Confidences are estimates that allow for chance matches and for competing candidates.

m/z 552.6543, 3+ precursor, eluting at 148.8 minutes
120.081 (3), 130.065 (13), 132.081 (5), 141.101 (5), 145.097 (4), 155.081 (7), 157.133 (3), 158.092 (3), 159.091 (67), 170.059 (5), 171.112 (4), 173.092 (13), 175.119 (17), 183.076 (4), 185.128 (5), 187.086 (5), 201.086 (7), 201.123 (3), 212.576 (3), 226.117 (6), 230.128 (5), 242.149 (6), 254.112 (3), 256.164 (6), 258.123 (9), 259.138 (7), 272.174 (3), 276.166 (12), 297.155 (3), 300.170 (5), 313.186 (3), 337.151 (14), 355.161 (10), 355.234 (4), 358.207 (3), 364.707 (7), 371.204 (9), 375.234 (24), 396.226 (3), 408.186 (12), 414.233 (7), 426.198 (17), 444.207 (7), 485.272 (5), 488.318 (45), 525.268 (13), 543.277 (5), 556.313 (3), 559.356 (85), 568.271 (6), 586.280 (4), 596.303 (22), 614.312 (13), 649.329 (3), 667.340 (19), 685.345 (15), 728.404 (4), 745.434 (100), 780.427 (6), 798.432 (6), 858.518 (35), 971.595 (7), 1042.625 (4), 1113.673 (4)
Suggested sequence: EAATAVAALLWALVTR - 99%
Mods: none
Chemical formula: C76H126N20O21
Explained intensity: 85%
Bonds covered: 12 of 15
Neutral mass: 1654.941 Da
Marked peaks:
* 175.119 = y1 +R
* 276.166 = y2 +T
* 375.234 = y3 +V
* 488.318 = y4 +L
* 559.356 = y5 +A
* 745.434 = y6 +W
* 858.518 = y7 +L
* 971.595 = y8 +L
* 1113.673 = y10 +AA
* 201.086 = b2 +EA
* 444.207 = b5 +ATA
* 543.277 = b6 +V
* 614.312 = b7 +A
* 685.345 = b8 +A
* 798.432 = b9 +L
* 158.092 = y1-17
* 259.138 = y2-17
* 358.207 = y3-17
* 728.404 = y6-17
* 364.707 = y6-17^2
* 183.076 = b2-18
* 254.112 = b3-18
* 355.161 = b4-18
* 426.198 = b5-18
* 525.268 = b6-18
* 596.303 = b7-18
* 667.340 = b8-18
* 780.427 = b9-18
* 173.092 = a2
* 157.133 = int(AL-28)
* 171.112 = int(AV)
* 185.128 = int(AL)
* 201.123 = int(VT)
* 230.128 = int(WA-28)
* 242.149 = int(AVA)
* 256.164 = int(AAL)
* 258.123 = int(WA)
* 272.174 = int(LW-28)
* 300.170 = int(LW)
* 313.186 = int(AVAA)
* 355.234 = int(VAAL)
* 371.204 = int(LWA)
* 159.091 = imm W

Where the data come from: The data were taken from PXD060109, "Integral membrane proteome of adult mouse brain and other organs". Sample from Mus musculus. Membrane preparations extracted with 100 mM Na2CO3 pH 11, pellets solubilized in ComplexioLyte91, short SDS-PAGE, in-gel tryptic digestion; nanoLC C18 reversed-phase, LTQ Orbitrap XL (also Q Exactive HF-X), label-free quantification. Conditions of this sample: genotype: wild type; material: skeletal muscle; extract: integral membrane fraction (carbonate-extracted); time: adult. Protein cleavage by trypsin.